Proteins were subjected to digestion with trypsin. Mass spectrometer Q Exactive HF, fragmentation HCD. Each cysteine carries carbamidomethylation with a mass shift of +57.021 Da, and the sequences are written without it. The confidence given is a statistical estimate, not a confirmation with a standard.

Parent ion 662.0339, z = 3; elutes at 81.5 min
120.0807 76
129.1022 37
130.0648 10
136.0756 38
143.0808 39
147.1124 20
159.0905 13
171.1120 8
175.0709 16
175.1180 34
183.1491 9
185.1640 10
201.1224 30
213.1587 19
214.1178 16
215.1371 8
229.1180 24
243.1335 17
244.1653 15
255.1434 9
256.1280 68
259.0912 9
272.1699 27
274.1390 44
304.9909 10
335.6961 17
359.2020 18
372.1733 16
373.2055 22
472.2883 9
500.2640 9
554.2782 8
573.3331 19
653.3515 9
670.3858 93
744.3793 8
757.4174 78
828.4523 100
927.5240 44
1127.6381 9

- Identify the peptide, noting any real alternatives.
  1) SSVVIEELSLVASPTLSPR (prob. 99%)

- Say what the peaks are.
  - 175.1180: y1
- 272.1699: y2
- 359.2020: y3
- 472.2883: y4
- 573.3331: y5
- 670.3858: y6
- 335.6961: y6++
- 757.4174: y7
- 828.4523: y8
- 927.5240: y9
- 1127.6381: y11
- 175.0709: b2
- 274.1390: b3
- 373.2055: b4
- 744.3793: b7
- 255.1434: y2-NH3
- 256.1280: b3-H2O
- 171.1120: internal VA
- 185.1640: internal VI-CO
- 201.1224: internal LS
- 213.1587: internal VI
- 215.1371: internal TL
- 243.1335: internal IE
- 259.0912: internal EE
- 372.1733: internal IEE

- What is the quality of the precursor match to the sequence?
  The expected m/z is 662.0369, making the error -4.5 ppm.

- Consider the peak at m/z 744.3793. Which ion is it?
  The peak at m/z 744.3793 comes from b7, that is, the first 7 residues (SSVVIEE), charge 1+.

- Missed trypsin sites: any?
  It has none.